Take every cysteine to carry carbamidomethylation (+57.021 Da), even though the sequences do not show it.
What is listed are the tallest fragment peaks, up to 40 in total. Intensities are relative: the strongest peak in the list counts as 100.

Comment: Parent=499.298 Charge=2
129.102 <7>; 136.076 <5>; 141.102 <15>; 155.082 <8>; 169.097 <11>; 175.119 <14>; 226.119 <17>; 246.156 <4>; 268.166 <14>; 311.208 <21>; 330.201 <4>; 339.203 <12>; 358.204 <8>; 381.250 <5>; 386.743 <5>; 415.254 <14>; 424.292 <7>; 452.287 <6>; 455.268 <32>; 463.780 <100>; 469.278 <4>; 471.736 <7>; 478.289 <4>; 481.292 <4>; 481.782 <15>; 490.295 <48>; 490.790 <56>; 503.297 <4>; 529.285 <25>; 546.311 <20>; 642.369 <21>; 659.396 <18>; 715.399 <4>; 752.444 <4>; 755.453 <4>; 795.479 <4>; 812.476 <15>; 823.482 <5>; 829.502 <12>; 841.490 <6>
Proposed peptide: APGLLGSRAR 99%
Explained intensity: 89%; Bond coverage: 7 of 9; Measured neutral mass: 996.581 Da; Residues the ladder does not order: G6-R8
What each peak is: 141.102 [a(2)], 155.082 [internal PG], 169.097 [b(2)], 175.119 [y(1)], 226.119 [b(3)], 246.156 [y(2)], 268.166 [internal PGL], 311.208 [a(4)], 330.201 [y(6)++], 339.203 [b(4)], 381.250 [internal PGLL], 386.743 [y(7)++], 415.254 [y(8)++], 424.292 [a(5)], 452.287 [b(5)], 455.268 [y(9)-NH3++], 463.780 [y(9)++], 490.295 [precursor-H2O++], 490.790 [precursor-NH3++], 529.285 [y(5)-NH3], 546.311 [y(5)], 642.369 [y(6)-NH3], 659.396 [y(6)], 752.444 [b(8)], 755.453 [y(7)-NH3], 795.479 [a(9)], 812.476 [y(8)-NH3], 823.482 [b(9)], 829.502 [y(8)]

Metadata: Recorded for this sample: run type: standard. Fragmentation = HCD. The sample consists of synthetic peptides.